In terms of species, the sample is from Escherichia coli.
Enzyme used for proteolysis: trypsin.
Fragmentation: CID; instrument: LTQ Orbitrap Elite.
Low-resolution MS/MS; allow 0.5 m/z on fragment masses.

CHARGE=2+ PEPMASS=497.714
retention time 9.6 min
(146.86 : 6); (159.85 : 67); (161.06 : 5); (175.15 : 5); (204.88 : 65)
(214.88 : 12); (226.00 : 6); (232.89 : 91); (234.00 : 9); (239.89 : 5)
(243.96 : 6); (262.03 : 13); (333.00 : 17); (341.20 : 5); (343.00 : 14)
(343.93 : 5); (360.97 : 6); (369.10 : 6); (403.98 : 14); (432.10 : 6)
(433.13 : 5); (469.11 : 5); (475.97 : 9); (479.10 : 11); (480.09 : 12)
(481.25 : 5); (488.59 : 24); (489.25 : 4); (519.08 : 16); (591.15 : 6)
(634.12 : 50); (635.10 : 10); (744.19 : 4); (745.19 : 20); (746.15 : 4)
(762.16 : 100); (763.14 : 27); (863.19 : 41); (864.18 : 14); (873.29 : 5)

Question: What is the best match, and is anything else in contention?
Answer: MTQDDAADK
ID confidence: 0.99
Other possibilities: none

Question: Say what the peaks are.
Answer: 146.86 y1 | 204.88 a2 | 214.88 b2-H2O | 232.89 b2 | 243.96 y2-H2O | 262.03 y2 | 333.00 y3 or a3 | 343.00 b3-H2O | 360.97 b3 | 403.98 y4 | 432.10 y8^2 | 475.97 b4 | 488.59 p-H2O^2 | 519.08 y5 | 591.15 b5 | 634.12 y6 | 635.10 y6+i | 744.19 y7-H2O | 745.19 y7-NH3 | 746.15 y7-NH3+i | 762.16 y7 | 763.14 y7+i | 863.19 y8 | 864.18 y8+i

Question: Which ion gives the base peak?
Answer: The ion y7 gives the peak at m/z 762.16; it corresponds to the last 7 residues (QDDAADK), charge 1+.

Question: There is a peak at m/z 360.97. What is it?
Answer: The peak at m/z 360.97 is b3: the first 3 residues (MTQ), charge 1+.